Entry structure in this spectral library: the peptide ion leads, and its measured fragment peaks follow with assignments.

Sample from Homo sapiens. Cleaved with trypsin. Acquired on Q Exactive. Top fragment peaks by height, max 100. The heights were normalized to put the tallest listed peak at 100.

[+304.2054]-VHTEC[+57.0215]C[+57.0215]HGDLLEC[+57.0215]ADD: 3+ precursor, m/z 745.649
```text
• 102.055:6 = immonium E
• 110.072:68 = immonium H
• 129.066:8
• 133.043:25 = immonium C(cam)
• 136.076:5
• 139.086:6
• 141.066:13
• 141.093:9
• 141.102:5
• 143.082:3
• 143.100:15
• 145.100:22
• 145.110:8
• 147.109:10
• 149.116:5
• 153.108:3
• 157.097:4
• 158.081:5
• 159.076:8
• 159.104:11
• 160.088:31
• 161.110:10
• 162.094:27
• 163.098:46
• 163.111:14
• 165.117:3
• 171.076:7
• 175.119:16
• 176.114:3
• 181.061:4
• 185.055:4
• 187.053:3
• 187.071:11
• 189.051:6
• 201.183:36
• 203.184:12
• 204.080:18
• 205.190:7
• 214.035:5
• 219.193:20
• 221.194:6
• 223.201:4
• 231.061:9 = y2-H2O+
• 232.075:14
• 244.075:4
• 249.071:18 = y2+
• 271.172:6 = b2++
• 272.070:8
• 274.187:3
• 290.079:5
• 304.228:5
• 305.209:15 = intact tag
• 310.114:7 = internal HGD
• 323.220:13
• 343.107:5
• 347.102:16 = internal C[+57.0215]AD
• 362.231:8
• 376.284:7 = a1+
• 386.217:3 = b4++
• 400.855:4
• 403.276:3
• 404.277:51 = b1+
• 451.314:8
• 458.130:3
• 461.533:19
• 467.203:4
• 467.536:60
• 488.283:4
• 491.273:4
• 495.900:11
• 499.229:3
• 500.745:3
• 505.231:21
• 513.344:4 = a2+
• 541.338:11 = b2+
• 546.248:3 = b6++
• 600.782:11
• 608.947:3
• 614.775:8 = b7++
• 630.174:4
• 643.289:7 = b8++
• 691.792:12 = b9-H2O++
• 694.346:4
• 700.288:5
• 700.801:100 = b9++
• 713.382:18
• 735.371:4
• 743.344:12
• 757.341:24 = b10++
• 771.426:5 = b4+
• 813.882:6 = b11++
• 860.267:4
• 867.936:7
• 878.403:6 = b12++
• 913.418:4
• 917.468:9
• 997.328:8
• 1000.481:4
• 1091.487:4 = b6+
• 1096.400:5
```
Confidence: 0.99

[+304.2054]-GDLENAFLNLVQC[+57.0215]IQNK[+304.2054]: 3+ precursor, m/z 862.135
```text
• 101.071:24 = immonium Q
• 102.055:19 = immonium E
• 103.055:7
• 104.053:19
• 110.071:24
• 129.066:6
• 133.043:15 = immonium C(cam)
• 136.076:57
• 139.087:15
• 141.093:24
• 141.103:19
• 143.100:42
• 145.100:39
• 145.110:17
• 147.109:33
• 149.117:7
• 155.081:7
• 158.092:9
• 159.092:19
• 161.110:7
• 163.098:7
• 163.111:15
• 173.128:8
• 175.120:42
• 181.060:8
• 183.113:14
• 183.149:8
• 197.128:15
• 200.140:17
• 201.123:9
• 201.184:92
• 203.184:45
• 205.190:16
• 211.144:7
• 215.140:16
• 219.193:53
• 221.194:22
• 223.200:7
• 226.083:9
• 228.135:43
• 229.118:8
• 233.165:16
• 242.149:7
• 243.133:7
• 244.093:8
• 246.127:7
• 255.086:22
• 257.092:7
• 259.092:12
• 261.159:7
• 272.070:7
• 274.274:75
• 289.098:8
• 305.207:45
• 341.218:7 = internal LNL
• 376.244:8
• 404.277:39
• 417.218:25
• 418.295:44
• 420.237:21
• 433.268:9
• 436.250:16
• 443.262:9
• 451.316:88 = y1+
• 452.736:81
• 477.260:37 = b2+
• 526.269:17
• 548.362:18
• 562.351:13 = a3+
• 565.359:41 = y2+
• 582.816:15
• 590.340:22 = b3+
• 661.380:18
• 675.412:8
• 676.391:24 = y3-NH3+
• 693.419:29 = y3+
• 696.376:41
• 719.389:33 = b4+
• 735.458:6
• 748.368:7
• 773.486:7
• 806.500:16 = y4+
• 833.434:38 = b5+
• 903.497:21
• 904.467:100 = b6+
• 911.492:6
• 966.525:23 = y5+
• 1002.595:7
• 1051.544:52 = b7+
• 1059.532:7
• 1077.563:18 = y6-NH3+
• 1094.586:18 = y6+
• 1131.619:14
• 1164.616:8 = b8+
• 1193.652:7 = y7+
• 1278.644:17 = b9+
• 1319.671:21
• 1418.757:17
• 1419.748:23
• 1420.709:20
```
Confidence: 0.99

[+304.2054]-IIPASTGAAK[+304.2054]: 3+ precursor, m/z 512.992
```text
• 101.071:6
• 104.053:2
• 110.072:2
• 125.071:3
• 129.066:4
• 129.102:4
• 130.087:2
• 136.076:11
• 139.087:6
• 141.093:9
• 141.102:20
• 143.083:4
• 143.101:16
• 143.109:3
• 145.100:13
• 145.110:10
• 147.109:14
• 149.116:4
• 153.066:6
• 153.108:6
• 155.082:2
• 158.092:3
• 159.077:8
• 159.104:4
• 160.088:5
• 161.111:5
• 162.095:7
• 163.098:8
• 163.111:5
• 169.097:18
• 171.077:7
• 173.128:2
• 175.119:9
• 182.092:2
• 198.088:3
• 201.183:37
• 203.184:14
• 205.191:7
• 210.087:5
• 215.121:4
• 219.193:27
• 221.194:10
• 223.201:5
• 226.118:3
• 228.098:5
• 230.114:4 = internal TGA
• 233.131:3
• 238.119:15 = internal PAS-H2O
• 256.129:8 = internal PAS
• 261.680:4 = y2++
• 281.124:4
• 288.203:2
• 304.171:3
• 304.229:4
• 305.209:22 = intact tag
• 314.719:10
• 321.156:12
• 338.717:5
• 339.167:3
• 350.237:3
• 362.229:2
• 390.299:11 = a1+
• 396.188:3
• 417.297:7
• 418.294:96 = b1+
• 419.250:9
• 420.237:21
• 426.267:3
• 433.265:2
• 440.780:3
• 450.316:3
• 451.315:54 = y1+
• 463.786:2
• 490.331:3
• 503.384:8 = a2+
• 518.321:7
• 522.353:29 = y2+
• 530.375:5
• 531.378:100 = b2+
• 533.321:8
• 538.347:7
• 545.302:3
• 562.350:4
• 579.374:2
• 593.390:10 = y3+
• 650.411:15 = y4+
• 661.379:4
• 671.473:2 = a4+
• 676.435:7
• 699.469:13 = b4+
• 720.411:6
• 721.404:5
• 730.401:7
• 748.410:3
• 751.459:3 = y5+
• 768.489:5 = b5-H2O+
• 786.507:2 = b5+
• 802.471:4
• 838.489:3 = y6+
• 944.568:2 = b7+
```
Confidence: 0.99